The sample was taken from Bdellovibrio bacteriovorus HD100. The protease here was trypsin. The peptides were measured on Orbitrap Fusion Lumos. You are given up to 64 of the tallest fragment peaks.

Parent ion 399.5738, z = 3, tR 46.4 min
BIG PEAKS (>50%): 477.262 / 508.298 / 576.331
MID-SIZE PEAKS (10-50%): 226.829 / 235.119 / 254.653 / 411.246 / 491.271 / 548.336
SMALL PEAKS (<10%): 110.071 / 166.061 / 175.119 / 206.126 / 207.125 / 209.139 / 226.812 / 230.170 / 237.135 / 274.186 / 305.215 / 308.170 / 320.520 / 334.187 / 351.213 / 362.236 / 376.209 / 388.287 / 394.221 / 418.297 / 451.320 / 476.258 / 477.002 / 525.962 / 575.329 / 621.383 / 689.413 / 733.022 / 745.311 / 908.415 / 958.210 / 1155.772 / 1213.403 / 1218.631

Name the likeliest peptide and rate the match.
[TMTpro]-GDVIPHVR (0.99)

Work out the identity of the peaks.
110.071 → imm. H
175.119 → y1
206.126 → y3++
207.125 → int. PH-CO
209.139 → int. HV-CO
235.119 → int. PH
237.135 → int. HV
254.653 → y4++
274.186 → y2
305.215 → whole tag
334.187 → int. PHV
362.236 → b1
394.221 → y3-NH3
411.246 → y3
477.262 → b2
491.271 → y4-NH3
508.298 → y4
548.336 → a3
576.331 → b3
621.383 → y5
689.413 → b4

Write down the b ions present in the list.
b1, b2, b3 and b4.